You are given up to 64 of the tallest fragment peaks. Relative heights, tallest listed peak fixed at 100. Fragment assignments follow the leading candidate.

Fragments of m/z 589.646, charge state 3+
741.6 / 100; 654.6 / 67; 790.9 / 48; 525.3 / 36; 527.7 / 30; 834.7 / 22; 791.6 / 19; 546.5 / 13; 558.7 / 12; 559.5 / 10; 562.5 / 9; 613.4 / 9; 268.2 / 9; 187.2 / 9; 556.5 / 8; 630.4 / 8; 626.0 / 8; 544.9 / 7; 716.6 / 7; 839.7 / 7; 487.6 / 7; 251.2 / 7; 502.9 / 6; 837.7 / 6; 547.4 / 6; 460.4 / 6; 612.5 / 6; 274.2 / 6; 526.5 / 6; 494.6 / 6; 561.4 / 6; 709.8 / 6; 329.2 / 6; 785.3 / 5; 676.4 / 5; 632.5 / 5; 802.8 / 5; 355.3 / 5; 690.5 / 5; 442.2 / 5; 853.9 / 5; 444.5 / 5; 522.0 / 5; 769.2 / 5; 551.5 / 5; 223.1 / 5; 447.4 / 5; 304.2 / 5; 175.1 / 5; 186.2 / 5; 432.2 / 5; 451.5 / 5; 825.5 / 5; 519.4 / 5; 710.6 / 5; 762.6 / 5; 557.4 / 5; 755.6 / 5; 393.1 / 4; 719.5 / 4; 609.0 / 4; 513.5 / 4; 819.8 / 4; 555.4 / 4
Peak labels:
175.1 → y1
329.2 → y3
525.3 → y5
654.6 → y12^2+
741.6 → y13^2+
790.9 → y14^2+
527.7 → y14^3+
834.7 → y15^2+
187.2 → b2
630.4 → b6
268.2 → b3-18
526.5 → y5 iso1
Best candidate: VSVC(pam)GLYTYGKPVPGR (prob. 90%)
Mods: propionamide on C4
Elemental formula: C80H127N21O22S
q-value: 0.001
Neutral mass: 1765.916 Da
Order not fixed by the main ion series: G5-L6, Y7-K11, P12-V13, P14-G15

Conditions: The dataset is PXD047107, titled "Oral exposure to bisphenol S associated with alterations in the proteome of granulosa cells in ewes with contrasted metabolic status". Species sampled: Ovis aries. Sample details: strain: Ile-de-France; material: granulosa cells from preovulatory follicles; fraction: gel band 1. Cleavage enzyme: trypsin. The instrument in this experiment was LTQ Orbitrap Velos. Fragment tolerance: 0.5 m/z.